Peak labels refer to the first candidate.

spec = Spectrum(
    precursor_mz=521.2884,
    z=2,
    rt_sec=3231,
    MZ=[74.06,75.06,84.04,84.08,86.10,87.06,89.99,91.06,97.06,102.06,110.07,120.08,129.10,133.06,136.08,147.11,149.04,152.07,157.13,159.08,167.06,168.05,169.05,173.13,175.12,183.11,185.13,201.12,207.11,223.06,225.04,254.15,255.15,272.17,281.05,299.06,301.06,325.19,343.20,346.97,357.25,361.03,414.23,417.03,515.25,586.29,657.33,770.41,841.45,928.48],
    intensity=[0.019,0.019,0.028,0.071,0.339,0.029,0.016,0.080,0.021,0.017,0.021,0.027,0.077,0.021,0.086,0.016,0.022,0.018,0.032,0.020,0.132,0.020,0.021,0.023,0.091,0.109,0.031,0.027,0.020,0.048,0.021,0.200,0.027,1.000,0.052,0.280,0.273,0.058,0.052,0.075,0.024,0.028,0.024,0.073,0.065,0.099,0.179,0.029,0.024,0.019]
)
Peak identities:
175.12  y(1) +R
272.17  y(2) +P
515.25  y(5) +AGD
586.29  y(6) +A
657.33  y(7) +A
841.45  y(9) +AL
928.48  y(10) +S
201.12  b(2) +LS
770.41  b(9)
255.15  y(2)-17
183.11  b(2)-18
254.15  b(3)-18
173.13  a(2)
157.13  internal-AL-28
159.08  internal-SA
185.13  internal-AL
343.20  internal-SALA
86.10  imm. L/I
Likeliest peptide: LSALAAAGDPR [0.99]
Modifications: none | Formula: C44H76N14O15 | Monoisotopic mass: 1040.5615 Da | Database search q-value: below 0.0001 | Protein's organism: Chlamydomonas reinhardtii

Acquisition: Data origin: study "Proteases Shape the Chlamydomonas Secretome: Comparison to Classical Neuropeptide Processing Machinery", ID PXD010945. The sample material stems from Chlamydomonas reinhardtii. The sample: material: soluble secretome of mating gametes; extract: SDS-PAGE gel slice, tryptic digest. Cleavage enzyme: trypsin. Instrument of acquisition: Orbitrap Fusion.